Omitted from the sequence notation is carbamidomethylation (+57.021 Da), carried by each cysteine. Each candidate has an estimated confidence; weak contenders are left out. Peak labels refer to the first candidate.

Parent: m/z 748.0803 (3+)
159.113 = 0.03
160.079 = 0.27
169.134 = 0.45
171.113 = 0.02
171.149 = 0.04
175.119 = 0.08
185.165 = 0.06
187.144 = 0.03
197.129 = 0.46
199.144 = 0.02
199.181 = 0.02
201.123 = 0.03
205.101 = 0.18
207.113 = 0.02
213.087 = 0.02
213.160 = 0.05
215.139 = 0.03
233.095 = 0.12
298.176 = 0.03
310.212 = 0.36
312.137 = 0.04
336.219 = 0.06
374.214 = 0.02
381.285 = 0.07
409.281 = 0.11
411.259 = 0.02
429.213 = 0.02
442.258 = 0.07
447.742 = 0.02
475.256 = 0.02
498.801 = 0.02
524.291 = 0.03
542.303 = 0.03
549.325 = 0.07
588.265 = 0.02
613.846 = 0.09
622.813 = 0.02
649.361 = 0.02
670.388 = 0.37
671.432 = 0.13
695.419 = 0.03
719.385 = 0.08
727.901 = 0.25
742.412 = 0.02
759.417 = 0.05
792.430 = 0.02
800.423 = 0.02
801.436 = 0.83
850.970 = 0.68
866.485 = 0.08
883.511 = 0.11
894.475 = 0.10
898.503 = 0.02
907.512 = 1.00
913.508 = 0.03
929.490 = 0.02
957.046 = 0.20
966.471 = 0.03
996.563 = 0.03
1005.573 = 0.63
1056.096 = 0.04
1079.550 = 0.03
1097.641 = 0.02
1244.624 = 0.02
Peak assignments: 175.119: y1 +R | 671.432: y6 | 336.219: y6++ | 883.511: y8 +PD | 442.258: y8++ | 498.801: y9++ +I | 1097.641: y10 +T | 549.325: y10++ | 613.846: y11++ +E | 670.388: y12++ +I | 727.901: y13++ +D | 801.436: y14++ +F | 850.970: y15++ +V | 907.512: y16++ +L | 957.046: y17++ +V | 1005.573: y18++ +P | 1056.096: y19++ +T | 233.095: b2 +MT | 429.213: b4 +PV | 542.303: b5 +L | 866.485: y8-NH3 | 719.385: y13-NH3++ | 792.430: y14-H2O++ | 898.503: y16-H2O++ | 996.563: y18-H2O++ | 312.137: b3-H2O | 524.291: b5-H2O | 205.101: a2 | 742.412: precursor-NH3+++ | 169.134: int. PV-CO | 171.113: int. VA | 185.165: int. VL-CO | 187.144: int. TI-CO | 197.129: int. PV | 213.087: int. PD | 213.160: int. VL | 215.139: int. TI | 298.176: int. TPV | 310.212: int. PVL | 409.281: int. PVLV | 411.259: int. TPVL | 475.256: int. LVFD
Matches:
* MTPVLVFDIETIPDVAGLRR | 99%
Chemical formula: C101H168N26O29S
Theoretical neutral mass: 2241.2191 Da
Explained intensity: 88%
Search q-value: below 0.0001
Species: Cupriavidus necator
Precursor neutral mass: 2241.219 Da

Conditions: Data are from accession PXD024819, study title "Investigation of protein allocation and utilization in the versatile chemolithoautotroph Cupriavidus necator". Sample from Cupriavidus necator H16. The sample: strain: H16 (DSM 428); genome: GCA_000009285.2; material: whole cells; setting: chemostat steady state; medium: minimal medium, ammonium limitation (fructose carbon source); dilution rate: 0.20 per hour. Proteolysis was carried out with trypsin. Run on Q Exactive HF, fragmented with HCD.